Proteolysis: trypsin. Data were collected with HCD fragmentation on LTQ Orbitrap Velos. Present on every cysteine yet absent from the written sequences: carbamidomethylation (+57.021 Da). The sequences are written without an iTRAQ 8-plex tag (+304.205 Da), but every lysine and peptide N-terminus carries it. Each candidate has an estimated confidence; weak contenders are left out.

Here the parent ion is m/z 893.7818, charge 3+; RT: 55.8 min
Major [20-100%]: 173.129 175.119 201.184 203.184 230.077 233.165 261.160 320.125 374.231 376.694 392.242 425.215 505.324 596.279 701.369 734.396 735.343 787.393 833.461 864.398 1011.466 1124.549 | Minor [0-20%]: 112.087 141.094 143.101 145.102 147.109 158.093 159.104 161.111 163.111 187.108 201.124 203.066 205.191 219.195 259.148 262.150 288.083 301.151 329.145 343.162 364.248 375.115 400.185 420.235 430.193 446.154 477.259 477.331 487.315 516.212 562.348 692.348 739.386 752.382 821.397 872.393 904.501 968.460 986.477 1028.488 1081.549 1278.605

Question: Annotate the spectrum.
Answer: 175.12 is y1, 262.15 is y2, 425.22 is y3, 752.38 is y6, 376.69 is y6^2+, 1028.49 is y8, 701.37 is y11^2+, 787.39 is y13^2+, 392.24 is b1, 505.32 is b2, 562.35 is b3, 734.40 is b5, 833.46 is b6, 904.50 is b7, 1278.61 is b11, 158.09 is y1-NH3, 735.34 is y6-NH3, 864.40 is y7-NH3, 1011.47 is y8-NH3, 1124.55 is y9-NH3, 692.35 is y11-H2O^2+, 487.32 is b2-H2O, 364.25 is a1, 477.33 is a2, 203.07 is int. SD, 230.08 is int. GGD, 233.17 is int. FL-CO, 261.16 is int. FL, 288.08 is int. DGD, 320.13 is int. GDF, 329.15 is int. GGDV, 343.16 is int. LGGD, 375.12 is int. SDGD, 112.09 is imm. R-NH3

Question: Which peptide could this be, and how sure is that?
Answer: SLGGDVASDGDFLIFEGNRYSR
ID confidence: 99%

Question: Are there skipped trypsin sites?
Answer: The missed-cleavage count is 1, with no cut after R19.

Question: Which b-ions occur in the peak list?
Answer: b1, b2, b3, b5, b6, b7 and b11.